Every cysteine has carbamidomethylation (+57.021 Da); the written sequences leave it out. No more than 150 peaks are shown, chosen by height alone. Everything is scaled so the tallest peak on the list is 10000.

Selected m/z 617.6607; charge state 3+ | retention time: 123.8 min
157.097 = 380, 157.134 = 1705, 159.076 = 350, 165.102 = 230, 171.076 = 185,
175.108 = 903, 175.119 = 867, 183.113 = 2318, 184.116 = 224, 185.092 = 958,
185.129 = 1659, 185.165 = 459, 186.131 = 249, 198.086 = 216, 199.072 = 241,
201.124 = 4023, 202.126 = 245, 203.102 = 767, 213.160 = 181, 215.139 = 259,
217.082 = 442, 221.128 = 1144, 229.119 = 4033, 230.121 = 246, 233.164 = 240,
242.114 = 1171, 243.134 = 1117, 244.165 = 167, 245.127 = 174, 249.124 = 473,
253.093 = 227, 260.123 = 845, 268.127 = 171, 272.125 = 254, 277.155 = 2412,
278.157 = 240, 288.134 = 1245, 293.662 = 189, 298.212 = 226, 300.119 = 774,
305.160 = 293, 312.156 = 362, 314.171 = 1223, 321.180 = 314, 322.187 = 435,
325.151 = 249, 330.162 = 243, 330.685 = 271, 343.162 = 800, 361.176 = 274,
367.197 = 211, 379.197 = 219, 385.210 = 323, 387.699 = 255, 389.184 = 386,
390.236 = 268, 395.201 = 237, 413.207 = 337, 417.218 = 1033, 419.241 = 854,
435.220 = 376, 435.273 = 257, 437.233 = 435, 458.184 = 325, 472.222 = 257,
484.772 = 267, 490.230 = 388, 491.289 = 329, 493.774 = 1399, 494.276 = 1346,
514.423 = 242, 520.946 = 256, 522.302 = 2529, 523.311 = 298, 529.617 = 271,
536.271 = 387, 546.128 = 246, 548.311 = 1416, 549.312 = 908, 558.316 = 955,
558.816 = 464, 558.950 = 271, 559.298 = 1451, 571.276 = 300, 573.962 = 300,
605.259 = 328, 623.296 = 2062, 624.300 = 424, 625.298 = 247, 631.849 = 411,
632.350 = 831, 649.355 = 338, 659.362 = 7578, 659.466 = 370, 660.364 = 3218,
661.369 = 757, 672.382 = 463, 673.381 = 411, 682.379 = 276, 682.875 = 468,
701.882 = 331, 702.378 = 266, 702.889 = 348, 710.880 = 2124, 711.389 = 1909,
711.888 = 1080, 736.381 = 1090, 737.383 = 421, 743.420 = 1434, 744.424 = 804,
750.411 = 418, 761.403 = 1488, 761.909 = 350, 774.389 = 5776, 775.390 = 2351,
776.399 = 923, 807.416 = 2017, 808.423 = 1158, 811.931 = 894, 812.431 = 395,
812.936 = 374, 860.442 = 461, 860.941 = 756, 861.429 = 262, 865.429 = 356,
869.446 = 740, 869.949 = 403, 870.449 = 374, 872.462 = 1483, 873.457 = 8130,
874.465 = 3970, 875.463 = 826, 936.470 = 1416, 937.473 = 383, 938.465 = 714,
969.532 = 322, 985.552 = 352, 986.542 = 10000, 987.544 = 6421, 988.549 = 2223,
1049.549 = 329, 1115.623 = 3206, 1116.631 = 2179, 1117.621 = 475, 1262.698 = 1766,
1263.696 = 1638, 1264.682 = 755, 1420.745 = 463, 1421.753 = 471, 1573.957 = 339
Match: no reliable match

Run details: Sample conditions: organism: Bdellovibrio bacteriovorus; material: cells; extract: whole cell extract; method: Q Exactive, HCD, 120 min gradient. Proteins were cut into peptides with trypsin. These are HCD spectra.